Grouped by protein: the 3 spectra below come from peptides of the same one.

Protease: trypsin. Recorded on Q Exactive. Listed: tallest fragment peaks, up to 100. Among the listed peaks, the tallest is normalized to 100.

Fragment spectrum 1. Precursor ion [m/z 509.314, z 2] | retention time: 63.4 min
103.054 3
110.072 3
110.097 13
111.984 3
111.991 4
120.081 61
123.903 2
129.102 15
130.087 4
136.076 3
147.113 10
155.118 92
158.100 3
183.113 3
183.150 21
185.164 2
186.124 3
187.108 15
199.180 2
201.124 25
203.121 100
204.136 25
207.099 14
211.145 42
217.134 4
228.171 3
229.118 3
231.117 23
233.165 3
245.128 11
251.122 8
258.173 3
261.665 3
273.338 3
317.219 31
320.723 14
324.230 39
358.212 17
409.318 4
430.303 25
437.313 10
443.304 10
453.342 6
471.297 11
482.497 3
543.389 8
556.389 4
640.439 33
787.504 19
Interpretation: VMFPLLLGK 99%
Peak identities:
120.081 imm(F)
129.102 y1-H2O
130.087 y1-NH3
147.113 y1
183.150 int(PL-CO)
186.124 y2-H2O
187.108 y2-NH3
203.121 a2
204.136 y2
211.145 int(PL)
217.134 int(FP-CO)
231.117 b2
245.128 int(FP)
317.219 y3
320.723 y6 2+
324.230 int(PLL)
358.212 int(FPL)
430.303 y4
437.313 int(PLLL)
471.297 int(FPLL)
543.389 y5
640.439 y6
787.504 y7

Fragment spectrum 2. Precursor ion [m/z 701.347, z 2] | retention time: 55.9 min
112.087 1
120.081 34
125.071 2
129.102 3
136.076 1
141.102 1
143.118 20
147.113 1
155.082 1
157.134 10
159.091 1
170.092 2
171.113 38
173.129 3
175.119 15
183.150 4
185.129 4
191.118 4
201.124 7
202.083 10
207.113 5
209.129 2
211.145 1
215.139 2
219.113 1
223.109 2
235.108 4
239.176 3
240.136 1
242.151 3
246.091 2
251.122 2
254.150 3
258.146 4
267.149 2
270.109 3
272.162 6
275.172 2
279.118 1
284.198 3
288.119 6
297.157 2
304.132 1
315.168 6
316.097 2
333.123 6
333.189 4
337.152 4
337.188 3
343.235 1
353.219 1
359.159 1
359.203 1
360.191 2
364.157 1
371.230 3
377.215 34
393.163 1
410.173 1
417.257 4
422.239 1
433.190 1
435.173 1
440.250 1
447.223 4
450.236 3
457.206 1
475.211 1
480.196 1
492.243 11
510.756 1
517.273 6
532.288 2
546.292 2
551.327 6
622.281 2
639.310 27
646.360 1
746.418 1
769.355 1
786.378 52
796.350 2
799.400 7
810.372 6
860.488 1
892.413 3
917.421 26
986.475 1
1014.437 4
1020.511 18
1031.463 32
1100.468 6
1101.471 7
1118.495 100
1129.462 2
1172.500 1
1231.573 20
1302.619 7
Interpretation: VAISNMFFDTTR 99%
Peak identities:
112.087 imm(R-NH3)
120.081 imm(F)
143.118 a2
157.134 int(AI-CO)
171.113 b2
173.129 int(IS-CO)
175.119 y1
185.129 int(AI)
201.124 int(IS)
202.083 int(SN)
246.091 int(NM)
251.122 int(MF-CO)
254.150 int(AIS-H2O)
272.162 int(AIS)
279.118 int(MF)
284.198 b3
297.157 int(ISN-H2O)
315.168 int(ISN)
333.123 int(SNM)
343.235 a4
353.219 b4-H2O
359.203 y3-H2O
360.191 y3-NH3
371.230 b4
377.215 y3
410.173 int(FFD)
475.211 y4-NH3
480.196 int(SNMF)
492.243 y4
622.281 y5-NH3
639.310 y5
769.355 y6-NH3
786.378 y6
917.421 y7
1014.437 y8-NH3
1031.463 y8
1101.471 y9-NH3
1118.495 y9
1231.573 y10
1302.619 y11

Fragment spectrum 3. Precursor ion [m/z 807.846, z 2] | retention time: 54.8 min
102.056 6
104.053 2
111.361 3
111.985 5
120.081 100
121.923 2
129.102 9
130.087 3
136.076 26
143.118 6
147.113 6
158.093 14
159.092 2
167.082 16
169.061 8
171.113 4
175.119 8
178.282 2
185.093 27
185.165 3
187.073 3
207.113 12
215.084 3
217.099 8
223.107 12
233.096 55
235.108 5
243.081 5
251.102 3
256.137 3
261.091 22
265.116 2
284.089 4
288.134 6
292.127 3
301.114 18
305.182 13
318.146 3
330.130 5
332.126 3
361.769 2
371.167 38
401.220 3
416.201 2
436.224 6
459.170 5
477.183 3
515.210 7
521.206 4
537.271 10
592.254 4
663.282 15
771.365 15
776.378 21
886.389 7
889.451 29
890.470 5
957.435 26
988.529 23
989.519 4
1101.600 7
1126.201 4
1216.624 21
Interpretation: EMFSYADSFTMSAK 99%
Peak identities:
102.056 a1
104.053 imm(M)
120.081 imm(F)
129.102 y1-H2O
130.087 y1-NH3
136.076 imm(Y)
147.113 y1
187.073 int(AD)
207.113 int(FS-CO)
217.099 int(FS-H2O)
223.107 int(SY-CO)
233.096 a2
235.108 int(FS)
243.081 b2-H2O
251.102 int(SY)
261.091 b2
305.182 y3
436.224 y4
477.183 b4-H2O
537.271 y5
771.365 y7
957.435 y9
Likely also present: NADVDIVIIAAC[+57.0215]GER [z=2] - y1 175.119, b3 301.114, b5 515.210, y5 592.254, y8 889.451, y9 988.529

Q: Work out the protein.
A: Tryptophanase (tnaA, S5ZUW7, Treponema pedis).

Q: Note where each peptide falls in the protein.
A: VMFPLLLGK (110-118), VAISNMFFDTTR (121-132), EMFSYADSFTMSAK (248-261).

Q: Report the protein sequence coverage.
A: That is 35 of 463 residues, so 8%.